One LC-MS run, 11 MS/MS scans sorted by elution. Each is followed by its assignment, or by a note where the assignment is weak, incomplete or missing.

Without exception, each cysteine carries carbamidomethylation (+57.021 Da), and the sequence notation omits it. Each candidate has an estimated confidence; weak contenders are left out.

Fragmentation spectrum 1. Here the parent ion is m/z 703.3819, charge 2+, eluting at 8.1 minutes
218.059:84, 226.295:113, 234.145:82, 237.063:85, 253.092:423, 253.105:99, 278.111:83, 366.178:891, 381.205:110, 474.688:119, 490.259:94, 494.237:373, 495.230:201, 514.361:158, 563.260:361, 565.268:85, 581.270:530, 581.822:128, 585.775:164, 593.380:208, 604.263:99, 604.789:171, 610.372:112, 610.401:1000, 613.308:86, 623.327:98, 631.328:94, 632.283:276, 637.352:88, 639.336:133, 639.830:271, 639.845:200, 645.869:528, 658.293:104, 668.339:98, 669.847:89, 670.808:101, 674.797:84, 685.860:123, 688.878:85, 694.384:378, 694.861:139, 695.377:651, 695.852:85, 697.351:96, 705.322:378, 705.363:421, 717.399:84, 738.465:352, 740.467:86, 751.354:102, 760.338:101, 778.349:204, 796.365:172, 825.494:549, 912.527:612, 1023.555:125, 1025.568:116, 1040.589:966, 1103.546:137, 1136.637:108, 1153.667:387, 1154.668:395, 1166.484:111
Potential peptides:
1) DHIQSSQPPIRK (0.99)
Modified residues: none
Mass error: +1.3 ppm
Explained intensity: 60%
Cleavages seen: 8 of 11
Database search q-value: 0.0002
Measured neutral mass: 1404.749 Da
Residues the ladder does not order: P8-I10, R11-K12
Fragment assignments: 610.401 = y5, 738.465 = y6 +Q, 825.494 = y7 +S, 912.527 = y8 +S, 1040.589 = y9 +Q, 1153.667 = y10 +I, 645.869 = y11++ +H, 253.092 = b2 +DH, 366.178 = b3 +I, 494.237 = b4 +Q, 581.270 = b5 +S, 796.365 = b7 +SQ, 1103.546 = b10 +PPI, 593.380 = y5-NH3, 1023.555 = y9-NH3, 1136.637 = y10-NH3, 637.352 = y11-NH3++, 563.260 = b5-H2O, 778.349 = b7-H2O, 694.384 = precursor-H2O++, 694.861 = precursor-NH3++, 1154.668 = y10 M+1

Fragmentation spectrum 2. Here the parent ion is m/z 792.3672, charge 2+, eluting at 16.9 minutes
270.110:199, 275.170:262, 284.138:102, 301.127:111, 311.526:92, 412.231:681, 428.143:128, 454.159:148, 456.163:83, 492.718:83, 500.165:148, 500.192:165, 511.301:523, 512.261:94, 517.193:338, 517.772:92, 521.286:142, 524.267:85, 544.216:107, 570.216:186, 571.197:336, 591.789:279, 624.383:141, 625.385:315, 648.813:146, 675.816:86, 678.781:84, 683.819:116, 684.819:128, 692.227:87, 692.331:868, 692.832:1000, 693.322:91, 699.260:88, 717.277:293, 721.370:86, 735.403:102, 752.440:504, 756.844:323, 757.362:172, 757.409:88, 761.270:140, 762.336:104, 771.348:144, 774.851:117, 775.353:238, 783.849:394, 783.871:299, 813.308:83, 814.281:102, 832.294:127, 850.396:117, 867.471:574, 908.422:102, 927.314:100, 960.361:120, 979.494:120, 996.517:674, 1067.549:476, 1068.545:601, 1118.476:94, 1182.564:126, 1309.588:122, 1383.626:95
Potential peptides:
1) AESNDAEDQIVHQK (0.99)
Modified residues: none
Mass error: -1.6 ppm
Explained intensity: 71%
Cleavages seen: 12 of 13
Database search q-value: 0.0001
Measured neutral mass: 1582.720 Da
Residues the ladder does not order: Q13-K14
Fragment assignments: 275.170 = y2 +QK, 412.231 = y3 +H, 511.301 = y4 +V, 624.383 = y5 +I, 752.440 = y6 +Q, 867.471 = y7 +D, 996.517 = y8 +E, 1067.549 = y9 +A, 1182.564 = y10 +D, 591.789 = y10++, 648.813 = y11++ +N, 1383.626 = y12 +S, 692.331 = y12++, 756.844 = y13++ +E, 517.193 = b5, 717.277 = b7 +AE, 832.294 = b8 +D, 960.361 = b9 +Q, 1309.588 = b12 +IVH, 735.403 = y6-NH3, 979.494 = y8-NH3, 683.819 = y12-NH3++, 270.110 = b3-H2O, 500.165 = b5-NH3, 570.216 = b6-H2O, 571.197 = b6-NH3, 699.260 = b7-H2O, 814.281 = b8-H2O, 783.849 = precursor-NH3++, 692.832 = y12++ M+1, 1068.545 = y9 M+1

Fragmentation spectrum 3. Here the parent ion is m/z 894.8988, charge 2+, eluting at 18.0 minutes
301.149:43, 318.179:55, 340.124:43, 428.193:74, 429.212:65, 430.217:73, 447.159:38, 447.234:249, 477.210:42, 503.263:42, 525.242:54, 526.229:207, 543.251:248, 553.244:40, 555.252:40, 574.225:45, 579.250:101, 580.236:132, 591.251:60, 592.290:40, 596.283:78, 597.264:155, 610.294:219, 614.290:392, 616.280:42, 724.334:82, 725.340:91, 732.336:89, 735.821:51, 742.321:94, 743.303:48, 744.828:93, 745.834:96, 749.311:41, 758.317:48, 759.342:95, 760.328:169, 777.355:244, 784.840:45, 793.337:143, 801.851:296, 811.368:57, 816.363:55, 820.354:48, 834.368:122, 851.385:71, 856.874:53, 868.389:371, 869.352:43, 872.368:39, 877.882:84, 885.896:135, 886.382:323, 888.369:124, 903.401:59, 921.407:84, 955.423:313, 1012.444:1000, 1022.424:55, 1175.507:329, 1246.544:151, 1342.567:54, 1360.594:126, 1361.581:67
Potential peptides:
1) SVNQNAYGSGSNYGGTGR (0.99)
Modified residues: none
Mass error: +0.4 ppm
Explained intensity: 78%
Cleavages seen: 13 of 17
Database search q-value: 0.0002
From protein: Uncharacterized protein (B3G3W6)
Protein positions: 219-236
Measured neutral mass: 1787.783 Da
Residues the ladder does not order: G14-R18
Fragment assignments: 447.234 = y5, 610.294 = y6 +Y, 724.334 = y7 +N, 811.368 = y8 +S, 868.389 = y9 +G, 955.423 = y10 +S, 1012.444 = y11 +G, 1175.507 = y12 +Y, 1246.544 = y13 +A, 1360.594 = y14 +N, 744.828 = y15++ +Q, 801.851 = y16++ +N, 851.385 = y17++ +V, 301.149 = b3 +SVN, 429.212 = b4 +Q, 543.251 = b5 +N, 614.290 = b6 +A, 777.355 = b7 +Y, 834.368 = b8 +G, 921.407 = b9 +S, 1342.567 = b13, 592.290 = y6-H2O, 579.250 = y12-H2O++, 735.821 = y15-H2O++, 793.337 = y16-NH3++, 525.242 = b5-H2O, 526.229 = b5-NH3, 596.283 = b6-H2O, 597.264 = b6-NH3, 759.342 = b7-H2O, 760.328 = b7-NH3, 816.363 = b8-H2O, 903.401 = b9-H2O, 885.896 = precursor-H2O++, 886.382 = precursor-NH3++, 477.210 = internal-QNAY

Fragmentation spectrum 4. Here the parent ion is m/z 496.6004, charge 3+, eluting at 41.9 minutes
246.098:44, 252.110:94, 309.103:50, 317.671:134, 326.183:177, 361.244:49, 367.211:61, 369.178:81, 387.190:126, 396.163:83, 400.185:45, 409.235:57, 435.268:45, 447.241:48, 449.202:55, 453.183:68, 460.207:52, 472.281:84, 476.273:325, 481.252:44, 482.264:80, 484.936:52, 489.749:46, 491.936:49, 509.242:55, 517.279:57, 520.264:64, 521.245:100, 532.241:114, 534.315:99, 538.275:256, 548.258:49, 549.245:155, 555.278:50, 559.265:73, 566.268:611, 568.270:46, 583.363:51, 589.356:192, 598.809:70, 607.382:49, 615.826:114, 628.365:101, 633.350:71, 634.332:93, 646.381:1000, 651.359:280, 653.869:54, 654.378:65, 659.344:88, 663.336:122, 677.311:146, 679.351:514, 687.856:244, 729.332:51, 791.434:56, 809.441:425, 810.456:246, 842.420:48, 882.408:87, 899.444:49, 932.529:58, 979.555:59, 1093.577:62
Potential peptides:
1) LGSHNGLYGLDTIK (0.99)
Modified residues: none
Mass error: +0.9 ppm
Explained intensity: 65%
Cleavages seen: 11 of 13
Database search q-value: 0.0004
Measured neutral mass: 1486.779 Da
Residues the ladder does not order: T12-K14
Fragment assignments: 361.244 = y3 +TIK, 476.273 = y4 +D, 589.356 = y5 +L, 646.381 = y6 +G, 809.441 = y7 +Y, 979.555 = y9 +GL, 1093.577 = y10 +N, 615.826 = y11++ +H, 659.344 = y12++ +S, 687.856 = y13++ +G, 509.242 = b5, 566.268 = b6 +G, 679.351 = b7 +L, 842.420 = b8 +Y, 899.444 = b9 +G, 628.365 = y6-H2O, 791.434 = y7-H2O, 548.258 = b6-H2O, 549.245 = b6-NH3, 882.408 = b9-NH3, 555.278 = b11-H2O++, 481.252 = a5, 538.275 = a6, 651.359 = a7, 252.110 = internal-HN, 387.190 = internal-GLDT, 396.163 = internal-GSHN, 449.202 = internal-YGLD

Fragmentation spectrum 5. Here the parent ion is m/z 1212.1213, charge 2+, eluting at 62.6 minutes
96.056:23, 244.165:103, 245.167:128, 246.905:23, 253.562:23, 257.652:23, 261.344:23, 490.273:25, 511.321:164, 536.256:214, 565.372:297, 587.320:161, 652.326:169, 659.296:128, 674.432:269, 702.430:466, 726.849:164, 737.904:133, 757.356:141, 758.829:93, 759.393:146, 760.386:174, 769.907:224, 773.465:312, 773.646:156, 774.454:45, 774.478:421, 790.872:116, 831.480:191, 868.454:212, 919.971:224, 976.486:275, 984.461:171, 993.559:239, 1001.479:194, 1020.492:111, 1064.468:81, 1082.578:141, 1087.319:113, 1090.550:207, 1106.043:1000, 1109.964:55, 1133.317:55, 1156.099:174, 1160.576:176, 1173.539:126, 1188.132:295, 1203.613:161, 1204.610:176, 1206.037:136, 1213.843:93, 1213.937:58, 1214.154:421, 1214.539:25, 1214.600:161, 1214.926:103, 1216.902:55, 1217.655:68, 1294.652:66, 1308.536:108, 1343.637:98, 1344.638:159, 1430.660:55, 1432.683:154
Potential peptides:
1) LVPLAAHAGYSPDCIVATDEVPK (0.95)
Modified residues: only the fixed ones
Mass error: +3.2 ppm
Explained intensity: 40%
Cleavages seen: 11 of 22
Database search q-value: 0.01
From protein: Phosphonoacetaldehyde hydrolase (A0A0A0UEL1)
Protein positions: 88-110
Measured neutral mass: 2422.228 Da
Residues the ladder does not order: L1-V2, P3-A6, G9-Y10, P12-C14, I15-V16, T18-D19, E20-V21, P22-K23
Fragment assignments: 244.165 = y2 +PK, 759.393 = y7, 1343.637 = y12, 1430.660 = y13 +S, 1106.043 = y21++, 565.372 = b6, 702.430 = b7 +H, 773.465 = b8 +A, 993.559 = b10 +GY, 726.849 = b14++, 868.454 = b17++ +IVA, 976.486 = b19++ +TD, 1090.550 = b21++ +EV, 674.432 = a7, 1203.613 = precursor-NH3++, 1344.638 = y12 M+1

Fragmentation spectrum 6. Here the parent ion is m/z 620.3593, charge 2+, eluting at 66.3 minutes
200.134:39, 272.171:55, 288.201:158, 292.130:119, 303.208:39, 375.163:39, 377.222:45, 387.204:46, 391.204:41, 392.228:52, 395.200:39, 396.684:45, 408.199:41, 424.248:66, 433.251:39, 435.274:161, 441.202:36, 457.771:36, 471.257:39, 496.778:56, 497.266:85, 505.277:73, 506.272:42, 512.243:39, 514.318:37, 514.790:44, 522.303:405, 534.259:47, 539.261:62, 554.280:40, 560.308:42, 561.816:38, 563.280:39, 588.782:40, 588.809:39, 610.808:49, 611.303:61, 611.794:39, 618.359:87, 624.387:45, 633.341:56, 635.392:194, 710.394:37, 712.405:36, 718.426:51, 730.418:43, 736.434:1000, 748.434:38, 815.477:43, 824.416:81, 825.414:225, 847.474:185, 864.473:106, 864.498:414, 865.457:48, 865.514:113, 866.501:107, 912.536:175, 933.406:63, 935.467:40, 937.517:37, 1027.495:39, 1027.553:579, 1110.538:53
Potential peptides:
1) VLYQTISFLR (0.99)
Modified residues: none
Mass error: +1.4 ppm
Explained intensity: 55%
Cleavages seen: 7 of 9
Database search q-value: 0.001
Measured neutral mass: 1238.704 Da
Residues the ladder does not order: V1-L2, L9-R10
Fragment assignments: 288.201 = y2 +LR, 435.274 = y3 +F, 522.303 = y4 +S, 635.392 = y5 +I, 736.434 = y6 +T, 864.498 = y7 +Q, 1027.553 = y8 +Y, 718.426 = b6, 505.277 = y4-NH3, 618.359 = y5-NH3, 847.474 = y7-NH3, 561.816 = y9-H2O++, 292.130 = internal-YQ

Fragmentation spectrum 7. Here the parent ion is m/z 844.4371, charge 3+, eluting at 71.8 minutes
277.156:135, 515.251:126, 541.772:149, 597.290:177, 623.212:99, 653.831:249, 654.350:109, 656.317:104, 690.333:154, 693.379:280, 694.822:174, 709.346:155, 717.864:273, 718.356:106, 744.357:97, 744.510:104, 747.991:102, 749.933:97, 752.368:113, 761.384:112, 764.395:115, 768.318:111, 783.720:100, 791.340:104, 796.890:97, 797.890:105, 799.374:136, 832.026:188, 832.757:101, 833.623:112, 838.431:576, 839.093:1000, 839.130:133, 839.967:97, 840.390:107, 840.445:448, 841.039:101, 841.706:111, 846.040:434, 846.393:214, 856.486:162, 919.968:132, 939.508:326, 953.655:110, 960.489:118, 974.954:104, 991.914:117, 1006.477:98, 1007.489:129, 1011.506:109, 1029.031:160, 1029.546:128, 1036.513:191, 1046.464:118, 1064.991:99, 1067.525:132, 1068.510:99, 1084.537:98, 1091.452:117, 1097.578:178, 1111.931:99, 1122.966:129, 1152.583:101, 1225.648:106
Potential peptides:
1) QTFVHDISHQLQSAVFSSGLTTK (0.90)
Modified residues: none
Mass error: +3.1 ppm
Explained intensity: 31%
Cleavages seen: 7 of 22
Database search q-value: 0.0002
Measured neutral mass: 2530.289 Da
Residues the ladder does not order: Q1-Q10, S17-K23
Fragment assignments: 693.379 = y7, 840.445 = y8 +F, 939.508 = y9 +V, 1097.578 = y11 +SA, 1225.648 = y12 +Q, 597.290 = b10++, 653.831 = b11++ +L, 717.864 = b12++ +Q, 761.384 = b13++ +S, 796.890 = b14++ +A, 919.968 = b16++ +VF, 709.346 = b12-NH3++, 752.368 = b13-H2O++, 838.431 = precursor-H2O+++

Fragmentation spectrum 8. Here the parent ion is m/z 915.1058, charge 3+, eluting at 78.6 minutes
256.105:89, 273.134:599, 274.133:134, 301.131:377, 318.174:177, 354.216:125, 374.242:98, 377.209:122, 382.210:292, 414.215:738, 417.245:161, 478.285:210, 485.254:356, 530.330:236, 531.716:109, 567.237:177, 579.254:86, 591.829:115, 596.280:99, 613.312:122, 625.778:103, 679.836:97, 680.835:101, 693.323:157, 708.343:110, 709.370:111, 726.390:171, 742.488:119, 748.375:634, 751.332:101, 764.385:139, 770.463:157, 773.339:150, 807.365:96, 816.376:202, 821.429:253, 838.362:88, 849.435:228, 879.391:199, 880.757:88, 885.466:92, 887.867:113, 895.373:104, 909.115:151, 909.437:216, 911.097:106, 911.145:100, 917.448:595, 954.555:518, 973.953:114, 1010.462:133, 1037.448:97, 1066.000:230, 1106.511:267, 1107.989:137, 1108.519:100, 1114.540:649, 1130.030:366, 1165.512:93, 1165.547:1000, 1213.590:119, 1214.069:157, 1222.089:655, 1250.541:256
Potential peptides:
1) NWLAQLQCHAYCEDPDVILVGNK (0.99)
Modified residues: only the fixed ones
Mass error: +2.2 ppm
Explained intensity: 49%
Cleavages seen: 12 of 22
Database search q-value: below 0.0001
Measured neutral mass: 2742.296 Da
Residues the ladder does not order: N1-W2, Q7-Y11, E13-D14, P15-D16, V17-I18, G21-K23
Fragment assignments: 318.174 = y3 +GNK, 417.245 = y4 +V, 530.330 = y5 +L, 742.488 = y7 +VI, 954.555 = y9 +PD, 679.836 = y12++ +CED, 1066.000 = y18++, 1130.030 = y19++ +Q, 1165.547 = y20++ +A, 1222.089 = y21++ +L, 301.131 = b2 +NW, 414.215 = b3 +L, 485.254 = b4 +A, 613.312 = b5 +Q, 726.390 = b6 +L, 693.323 = b11++, 773.339 = b12++ +C, 895.373 = b14++ +ED, 596.280 = b5-NH3, 709.370 = b6-NH3, 273.134 = a2, 909.115 = precursor-H2O+++, 909.437 = precursor-NH3+++

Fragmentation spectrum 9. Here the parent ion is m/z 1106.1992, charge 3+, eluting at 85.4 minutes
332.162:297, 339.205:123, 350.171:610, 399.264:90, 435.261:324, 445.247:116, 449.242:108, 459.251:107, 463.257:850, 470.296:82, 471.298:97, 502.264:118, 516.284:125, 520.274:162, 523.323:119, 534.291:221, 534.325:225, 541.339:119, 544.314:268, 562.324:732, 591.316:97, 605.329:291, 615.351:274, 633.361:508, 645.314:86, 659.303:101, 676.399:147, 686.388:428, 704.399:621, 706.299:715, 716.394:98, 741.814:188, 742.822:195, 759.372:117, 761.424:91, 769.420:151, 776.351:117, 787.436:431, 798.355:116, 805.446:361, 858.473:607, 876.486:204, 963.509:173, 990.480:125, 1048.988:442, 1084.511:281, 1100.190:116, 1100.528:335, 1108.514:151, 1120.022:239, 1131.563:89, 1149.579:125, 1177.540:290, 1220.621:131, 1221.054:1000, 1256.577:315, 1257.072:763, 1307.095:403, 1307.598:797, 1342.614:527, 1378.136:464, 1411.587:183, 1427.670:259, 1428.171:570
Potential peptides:
1) YSVIVAATASDAAPLQYLAPYSGCAMGEHFR (0.98)
Modified residues: only the fixed ones
Mass error: +2.0 ppm
Explained intensity: 87%
Cleavages seen: 17 of 30
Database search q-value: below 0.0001
Measured neutral mass: 3315.576 Da
Residues the ladder does not order: Y1-V3, P14-Y17, P20-A25, G27-E28, H29-R31
Fragment assignments: 459.251 = y3 +HFR, 645.314 = y5 +GE, 776.351 = y6 +M, 1411.587 = y12, 706.299 = y12++, 741.814 = y13++ +A, 798.355 = y14++ +L, 1048.988 = y18++, 1084.511 = y19++ +A, 1120.022 = y20++ +A, 1177.540 = y21++ +D, 1221.054 = y22++ +S, 1256.577 = y23++ +A, 1307.095 = y24++ +T, 1342.614 = y25++ +A, 1378.136 = y26++ +A, 1427.670 = y27++ +V, 350.171 = b3 +YSV, 463.257 = b4 +I, 562.324 = b5 +V, 633.361 = b6 +A, 704.399 = b7 +A, 805.446 = b8 +T, 876.486 = b9 +A, 963.509 = b10 +S, 1149.579 = b12 +DA, 1220.621 = b13 +A, 332.162 = b3-H2O, 445.247 = b4-H2O, 544.314 = b5-H2O, 615.351 = b6-H2O, 686.388 = b7-H2O, 787.436 = b8-H2O, 858.473 = b9-H2O, 1131.563 = b12-H2O, 435.261 = a4, 534.325 = a5, 676.399 = a7, 1100.190 = precursor-H2O+++, 1100.528 = precursor-NH3+++, 339.205 = internal-PLQ, 399.264 = internal-SVIV, 502.264 = internal-PLQY, 1257.072 = y23++ M+1, 1307.598 = y24++ M+1, 1428.171 = y27++ M+1

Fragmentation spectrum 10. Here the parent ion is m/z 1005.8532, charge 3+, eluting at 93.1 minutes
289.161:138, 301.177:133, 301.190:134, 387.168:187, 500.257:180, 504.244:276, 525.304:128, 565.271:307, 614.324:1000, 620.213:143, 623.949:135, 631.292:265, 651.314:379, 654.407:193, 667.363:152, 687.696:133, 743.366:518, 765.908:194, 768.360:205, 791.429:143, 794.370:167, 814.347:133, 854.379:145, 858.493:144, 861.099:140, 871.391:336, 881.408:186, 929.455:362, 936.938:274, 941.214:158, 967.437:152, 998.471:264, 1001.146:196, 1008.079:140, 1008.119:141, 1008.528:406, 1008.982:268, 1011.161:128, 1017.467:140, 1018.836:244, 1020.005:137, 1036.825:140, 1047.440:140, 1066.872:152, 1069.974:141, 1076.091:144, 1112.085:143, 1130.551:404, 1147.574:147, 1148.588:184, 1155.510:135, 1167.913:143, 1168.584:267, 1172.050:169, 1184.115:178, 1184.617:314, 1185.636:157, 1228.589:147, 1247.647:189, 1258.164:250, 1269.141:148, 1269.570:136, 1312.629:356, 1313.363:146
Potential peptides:
1) DQFIFPQNNLVITSIDIQSVEPVDQR (0.60)
Measured neutral mass: 3014.538 Da
Fragment assignments: 614.324 = y5, 743.366 = y6 +E, 504.244 = b4, 651.314 = b5 +F, 1247.647 = y22-H2O++

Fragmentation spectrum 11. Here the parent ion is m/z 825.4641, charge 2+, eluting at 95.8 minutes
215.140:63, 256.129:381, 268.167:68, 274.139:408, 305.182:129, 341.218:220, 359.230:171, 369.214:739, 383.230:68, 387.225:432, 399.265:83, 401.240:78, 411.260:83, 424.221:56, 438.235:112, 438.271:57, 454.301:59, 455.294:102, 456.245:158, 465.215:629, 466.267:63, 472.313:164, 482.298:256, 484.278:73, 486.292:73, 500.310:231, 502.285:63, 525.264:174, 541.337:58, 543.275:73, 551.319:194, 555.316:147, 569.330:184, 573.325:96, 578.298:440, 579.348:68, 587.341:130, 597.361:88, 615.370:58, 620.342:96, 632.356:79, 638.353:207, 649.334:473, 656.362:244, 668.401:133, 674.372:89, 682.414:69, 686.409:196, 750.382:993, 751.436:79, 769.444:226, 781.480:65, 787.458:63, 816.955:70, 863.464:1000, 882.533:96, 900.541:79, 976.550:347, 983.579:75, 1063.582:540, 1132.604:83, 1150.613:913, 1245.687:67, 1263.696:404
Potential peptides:
1) TATILSSLLTAICSAK (0.99)
Modified residues: only the fixed ones
Mass error: +4.1 ppm
Explained intensity: 77%
Cleavages seen: 11 of 15
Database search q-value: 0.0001
Measured neutral mass: 1648.914 Da
Residues the ladder does not order: T1-T3, S14-K16
Fragment assignments: 305.182 = y3 +SAK, 465.215 = y4 +C, 578.298 = y5 +I, 649.334 = y6 +A, 750.382 = y7 +T, 863.464 = y8 +L, 976.550 = y9 +L, 1063.582 = y10 +S, 1150.613 = y11 +S, 1263.696 = y12 +L, 632.356 = y12++, 274.139 = b3 +TAT, 387.225 = b4 +I, 500.310 = b5 +L, 587.341 = b6 +S, 674.372 = b7 +S, 787.458 = b8 +L, 900.541 = b9 +L, 1132.604 = y11-H2O, 1245.687 = y12-H2O, 256.129 = b3-H2O, 369.214 = b4-H2O, 482.298 = b5-H2O, 569.330 = b6-H2O, 656.362 = b7-H2O, 769.444 = b8-H2O, 882.533 = b9-H2O, 983.579 = b10-H2O, 359.230 = a4, 472.313 = a5, 816.955 = precursor-NH3++, 215.140 = internal-TI, 401.240 = internal-ILSS

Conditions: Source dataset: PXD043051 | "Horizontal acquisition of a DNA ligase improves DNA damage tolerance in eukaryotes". The origin of the sample is Adineta vaga. Sample conditions: material: whole animal soluble protein extract. Peptides were generated by digestion with trypsin. Instrument = timsTOF Pro.